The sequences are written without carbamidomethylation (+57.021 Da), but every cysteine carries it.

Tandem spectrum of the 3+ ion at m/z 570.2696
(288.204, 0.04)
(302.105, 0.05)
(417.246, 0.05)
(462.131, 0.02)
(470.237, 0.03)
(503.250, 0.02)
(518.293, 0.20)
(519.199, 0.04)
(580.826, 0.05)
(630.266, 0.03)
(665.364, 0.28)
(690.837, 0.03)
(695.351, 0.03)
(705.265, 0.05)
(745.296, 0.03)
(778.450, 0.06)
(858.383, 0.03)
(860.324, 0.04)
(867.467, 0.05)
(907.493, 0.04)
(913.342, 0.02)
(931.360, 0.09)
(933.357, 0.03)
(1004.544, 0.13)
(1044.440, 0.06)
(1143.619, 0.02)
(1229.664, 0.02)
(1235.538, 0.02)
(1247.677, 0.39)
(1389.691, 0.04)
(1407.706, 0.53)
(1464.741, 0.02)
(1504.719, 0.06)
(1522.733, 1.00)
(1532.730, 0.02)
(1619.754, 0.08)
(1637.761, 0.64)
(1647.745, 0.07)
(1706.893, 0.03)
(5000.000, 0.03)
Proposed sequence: ADDCSRPEIFTELR
Reliability: near certain
Mods: only the fixed ones
Formula: C71H113N21O26S
Error: -1.0 ppm
Intensity explained: 89%
Backbone bonds with an ion: 12 of 13
Residues the ladder does not order: L13-R14
Assigned peaks: 288.204 [y2], 417.246 [y3], 462.131 [b4], 470.237 [internal-SRPE], 518.293 [y4], 519.199 [internal-DCSR], 580.826 [y9²⁺], 665.364 [y5], 695.351 [y11-H2O²⁺], 705.265 [b6], 778.450 [y6], 907.493 [y7], 913.342 [b8-H2O], 931.360 [b8], 1004.544 [y8], 1044.440 [b9], 1143.619 [y9-NH3], 1229.664 [y10-H2O], 1247.677 [y10], 1389.691 [y11-H2O], 1407.706 [y11], 1504.719 [y12-H2O], 1522.733 [y12], 1619.754 [y13-H2O], 1637.761 [y13]

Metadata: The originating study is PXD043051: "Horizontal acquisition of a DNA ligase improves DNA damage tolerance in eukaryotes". The biological source of the sample is Adineta vaga. Sample conditions: material: whole animal soluble protein extract. Protease used: trypsin. The peptides were measured on timsTOF Pro.